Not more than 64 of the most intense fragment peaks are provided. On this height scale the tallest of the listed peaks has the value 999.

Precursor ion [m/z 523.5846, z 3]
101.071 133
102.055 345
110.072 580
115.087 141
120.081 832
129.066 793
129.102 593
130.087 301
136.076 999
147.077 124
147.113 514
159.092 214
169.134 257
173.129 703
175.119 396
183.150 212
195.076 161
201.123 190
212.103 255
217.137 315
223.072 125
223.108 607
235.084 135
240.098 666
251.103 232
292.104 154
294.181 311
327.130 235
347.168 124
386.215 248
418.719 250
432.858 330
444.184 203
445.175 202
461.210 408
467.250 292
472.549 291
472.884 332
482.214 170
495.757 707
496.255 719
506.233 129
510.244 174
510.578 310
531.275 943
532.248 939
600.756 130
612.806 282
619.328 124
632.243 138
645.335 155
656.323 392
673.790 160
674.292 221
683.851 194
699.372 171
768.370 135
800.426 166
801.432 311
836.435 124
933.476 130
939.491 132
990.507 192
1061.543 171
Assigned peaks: 101.071: imm. Q | 102.055: a1 | 110.072: imm. H | 120.081: imm. F | 129.066: int(AG) | 129.102: y1-H2O | 130.087: y1-NH3 | 136.076: imm. Y | 147.113: y1 | 223.108: int(SY-CO) | 240.098: b2-H2O | 251.103: int(SY) | 294.181: y2 | 327.130: b3-H2O | 418.719: y6 2+ | 467.250: y7 2+ | 495.757: y8 2+ | 496.255: y8 2+ 13C | 531.275: y9 2+ | 612.806: y10 2+ | 656.323: y11 2+ | 699.372: y5 | 836.435: y6 | 933.476: y7 | 990.507: y8 | 1061.543: y9
Sequence: EQSYAGPHELYFK
Assignment confidence: 99%
Formula: C73H101N17O22
Error: +0.8 ppm
Protein match: Bifunctional UDP-N-acetylglucosamine 2-epimerase/N-acetylmannosamine kinase (Gne, Q3UW64)
Neutral mass: 1567.732 Da

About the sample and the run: Species sampled: Mus musculus. Sample conditions: genotype: wild type; health: healthy. Cleaved with trypsin. The instrument was Q Exactive HF-X, and the fragmentation method was HCD.